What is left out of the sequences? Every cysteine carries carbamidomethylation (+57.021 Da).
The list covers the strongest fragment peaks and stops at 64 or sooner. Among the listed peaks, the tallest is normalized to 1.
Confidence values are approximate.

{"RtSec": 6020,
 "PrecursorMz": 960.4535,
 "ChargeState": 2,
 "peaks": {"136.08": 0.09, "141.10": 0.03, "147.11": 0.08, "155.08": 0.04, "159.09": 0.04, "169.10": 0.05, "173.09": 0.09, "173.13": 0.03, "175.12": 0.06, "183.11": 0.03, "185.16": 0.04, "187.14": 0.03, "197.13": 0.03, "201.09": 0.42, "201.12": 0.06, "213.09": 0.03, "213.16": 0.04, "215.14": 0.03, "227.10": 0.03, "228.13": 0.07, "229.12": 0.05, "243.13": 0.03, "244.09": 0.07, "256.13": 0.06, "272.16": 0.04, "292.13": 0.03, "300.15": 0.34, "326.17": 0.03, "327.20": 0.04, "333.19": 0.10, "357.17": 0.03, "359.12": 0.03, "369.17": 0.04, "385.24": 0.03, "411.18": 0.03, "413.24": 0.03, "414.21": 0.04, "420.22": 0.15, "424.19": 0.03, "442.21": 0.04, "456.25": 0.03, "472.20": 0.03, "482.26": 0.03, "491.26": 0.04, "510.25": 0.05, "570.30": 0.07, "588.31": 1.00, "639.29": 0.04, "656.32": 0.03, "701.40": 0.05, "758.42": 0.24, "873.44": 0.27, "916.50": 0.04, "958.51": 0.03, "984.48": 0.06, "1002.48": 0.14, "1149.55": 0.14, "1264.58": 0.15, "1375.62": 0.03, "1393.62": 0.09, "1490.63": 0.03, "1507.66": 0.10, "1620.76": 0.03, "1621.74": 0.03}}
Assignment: AEVLNEDFEN(deam)GIPASWK [very strong]
Mass error: -1.3 ppm; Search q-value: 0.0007
Fragment ions: 147.11 y1, 333.19 y2, 420.22 y3, 491.26 y4, 588.31 y5, 758.42 y7, 873.44 y8, 1002.48 y9, 1149.55 y10, 1264.58 y11, 1393.62 y12, 1507.66 y13, 1620.76 y14, 201.09 b2, 300.15 b3, 413.24 b4, 656.32 b6, 570.30 y5-H2O, 984.48 y9-H2O, 1375.62 y12-H2O, 1490.63 y13-NH3, 510.25 b5-NH3, 639.29 b6-NH3, 173.09 a2, 272.16 a3, 385.24 a4, 141.10 internal PA-CO, 169.10 internal PA, 185.16 internal VL-CO, 201.12 internal EV-CO, 213.16 internal VL, 228.13 internal LN, 229.12 internal EV, 244.09 internal NE, 256.13 internal PAS, 327.20 internal VLN, 357.17 internal LNE, 359.12 internal NED, 442.21 internal PASW, 456.25 internal EVLN, 472.20 internal LNED, 159.09 imm. W

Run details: For digestion, trypsin was used. Run on Q Exactive Plus, fragmented with HCD.